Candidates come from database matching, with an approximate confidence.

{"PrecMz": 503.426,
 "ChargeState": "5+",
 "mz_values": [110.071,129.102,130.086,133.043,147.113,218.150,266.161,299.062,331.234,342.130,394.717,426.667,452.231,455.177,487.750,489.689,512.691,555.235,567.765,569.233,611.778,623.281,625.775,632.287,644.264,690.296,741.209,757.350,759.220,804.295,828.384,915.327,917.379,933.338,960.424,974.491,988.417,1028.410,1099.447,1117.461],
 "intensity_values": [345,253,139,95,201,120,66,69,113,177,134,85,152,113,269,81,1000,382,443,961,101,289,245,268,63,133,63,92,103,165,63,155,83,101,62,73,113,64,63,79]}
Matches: {"HKEC[Carbamidomethyl]C[Carbamidomethyl]HGDLLEC[Carbamidomethyl]ADDRADLAK": "99%"}
Calculated monoisotopic mass: 2512.0893 Da | Intensity explained: 80% | Bond coverage: 14 of 20 | Order not fixed by the main ion series: H1-K2, E3-C4, C5-H6, D15-D18
Identified fragments:
512.69 → b8^2+
569.23 → b9^2+
567.77 → y10^2+
555.24 → b4
110.07 → Imm-H
623.28 → y11-H2O^2+
487.75 → y9^2+
632.29 → y11^2+
129.10 → y1-H2O
625.78 → b10^2+
147.11 → y1
342.13 → b8^3+
452.23 → y8^2+
130.09 → y1-NH3
394.72 → y7^2+
690.30 → b11^2+
218.15 → y2
455.18 → b7^2+
331.23 → y3
133.04 → Imm-C(cam)
426.67 → b6^2+
974.49 → y9
266.16 → b2

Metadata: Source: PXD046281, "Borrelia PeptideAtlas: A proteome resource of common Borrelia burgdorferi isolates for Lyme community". Species of origin: Borreliella burgdorferi. Sample details: run type: fraction series; strain: B31-5A4; extract: total proteome, high pH reversed-phase fractionation; fraction: fraction 10.